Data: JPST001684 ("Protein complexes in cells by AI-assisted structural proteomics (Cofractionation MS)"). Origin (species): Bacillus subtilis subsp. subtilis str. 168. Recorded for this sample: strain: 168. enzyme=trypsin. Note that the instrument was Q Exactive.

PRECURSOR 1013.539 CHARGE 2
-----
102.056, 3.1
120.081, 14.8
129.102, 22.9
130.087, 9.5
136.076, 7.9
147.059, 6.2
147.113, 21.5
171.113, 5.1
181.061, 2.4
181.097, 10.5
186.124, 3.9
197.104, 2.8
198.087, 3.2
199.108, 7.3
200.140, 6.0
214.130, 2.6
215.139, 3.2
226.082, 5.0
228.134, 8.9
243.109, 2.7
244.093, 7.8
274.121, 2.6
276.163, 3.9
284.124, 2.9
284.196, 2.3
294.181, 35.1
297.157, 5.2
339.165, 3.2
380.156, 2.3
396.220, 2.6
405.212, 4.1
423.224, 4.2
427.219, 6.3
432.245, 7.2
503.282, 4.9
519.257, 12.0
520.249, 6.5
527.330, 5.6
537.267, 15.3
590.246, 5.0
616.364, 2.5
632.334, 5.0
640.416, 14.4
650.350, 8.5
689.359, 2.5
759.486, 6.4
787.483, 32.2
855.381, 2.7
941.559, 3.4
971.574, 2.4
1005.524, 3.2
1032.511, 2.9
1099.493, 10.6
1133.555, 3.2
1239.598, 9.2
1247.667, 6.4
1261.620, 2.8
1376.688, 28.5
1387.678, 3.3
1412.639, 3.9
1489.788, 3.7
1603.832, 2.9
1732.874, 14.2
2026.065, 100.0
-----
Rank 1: GRTLVLFPSFEELNEFK
Confidence: near certain
Molecular formula: C95H144N22O27; Calculated mass: 2025.0571 Da; Bond coverage: 11 of 16; Protein: Probable ATP-dependent helicase YpvA (ypvA, P50831); Measured neutral mass: 2025.063 Da; Order not shown by the fragments: G1-R2, T3-V5, P8-S9, F10-E11
Peak assignments:
-----
102.056, 3.1 = Imm-E
120.081, 14.8 = Imm-F
129.102, 22.9 = y1-H2O
130.087, 9.5 = y1-NH3
136.076, 7.9 = ?
147.059, 6.2 = ?
147.113, 21.5 = y1
171.113, 5.1 = ?
181.061, 2.4 = ?
181.097, 10.5 = ?
186.124, 3.9 = ?
197.104, 2.8 = b2-NH3
198.087, 3.2 = ?
199.108, 7.3 = ?
200.140, 6.0 = int. LN-CO
214.130, 2.6 = b2
215.139, 3.2 = int. TL
226.082, 5.0 = int. NE-H2O
228.134, 8.9 = int. LN
243.109, 2.7 = ?
244.093, 7.8 = int. NE
274.121, 2.6 = ?
276.163, 3.9 = ?
284.124, 2.9 = ?
284.196, 2.3 = ?
294.181, 35.1 = y2
297.157, 5.2 = ?
339.165, 3.2 = ?
380.156, 2.3 = ?
396.220, 2.6 = ?
405.212, 4.1 = y3-H2O
423.224, 4.2 = y3
427.219, 6.3 = ?
432.245, 7.2 = ?
503.282, 4.9 = ?
519.257, 12.0 = y4-H2O
520.249, 6.5 = ?
527.330, 5.6 = b5
537.267, 15.3 = y4
590.246, 5.0 = int. PSFEE
616.364, 2.5 = ?
632.334, 5.0 = y5-H2O
640.416, 14.4 = b6
650.350, 8.5 = y5
689.359, 2.5 = ?
759.486, 6.4 = a7
787.483, 32.2 = b7
855.381, 2.7 = ?
941.559, 3.4 = ?
971.574, 2.4 = b9
1005.524, 3.2 = ?
1032.511, 2.9 = ?
1099.493, 10.6 = ?
1133.555, 3.2 = ?
1239.598, 9.2 = y10
1247.667, 6.4 = b11
1261.620, 2.8 = ?
1376.688, 28.5 = ?
1387.678, 3.3 = ?
1412.639, 3.9 = ?
1489.788, 3.7 = b13
1603.832, 2.9 = b14
1732.874, 14.2 = b15
2026.065, 100.0 = precursor
-----